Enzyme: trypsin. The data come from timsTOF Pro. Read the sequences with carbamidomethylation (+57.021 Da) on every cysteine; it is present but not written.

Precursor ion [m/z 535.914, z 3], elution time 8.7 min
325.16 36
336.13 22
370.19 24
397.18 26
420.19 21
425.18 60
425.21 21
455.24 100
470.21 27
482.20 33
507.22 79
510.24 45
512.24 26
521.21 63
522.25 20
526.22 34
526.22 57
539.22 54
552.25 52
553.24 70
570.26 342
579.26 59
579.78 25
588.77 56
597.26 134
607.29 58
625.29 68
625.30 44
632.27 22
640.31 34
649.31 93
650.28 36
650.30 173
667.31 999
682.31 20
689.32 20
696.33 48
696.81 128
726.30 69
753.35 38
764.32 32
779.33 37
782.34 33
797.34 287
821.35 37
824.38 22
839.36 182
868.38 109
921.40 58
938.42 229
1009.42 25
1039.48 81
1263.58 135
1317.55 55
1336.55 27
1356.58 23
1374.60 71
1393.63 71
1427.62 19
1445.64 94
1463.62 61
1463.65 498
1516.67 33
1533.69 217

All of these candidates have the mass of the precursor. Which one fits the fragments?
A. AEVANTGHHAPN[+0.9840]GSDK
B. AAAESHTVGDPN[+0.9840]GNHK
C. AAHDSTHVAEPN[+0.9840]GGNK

AAAESHTVGDPN[+0.9840]GNHK, listed as B.

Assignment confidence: 98%
Ions assigned: 455.24: y4, 570.26: y5, 667.31: y6, 782.34: y7, 839.36: y8, 420.19: y8^2, 938.42: y9, 1039.48: y10, 588.77: y11^2, 1263.58: y12, 696.81: y13^2, 1463.65: y14, 824.38: b9, 470.21: b10^2, 553.24: y5-17, 764.32: y7-18, 821.35: y8-18, 579.78: y11-18^2, 1374.60: y13-18, 1445.64: y14-18, 1516.67: y15-18, 650.28: b7-18, 921.40: b10-18, 425.18: int AESH, 425.21: int SHTV, 521.21: int PN[+0.9840]GNH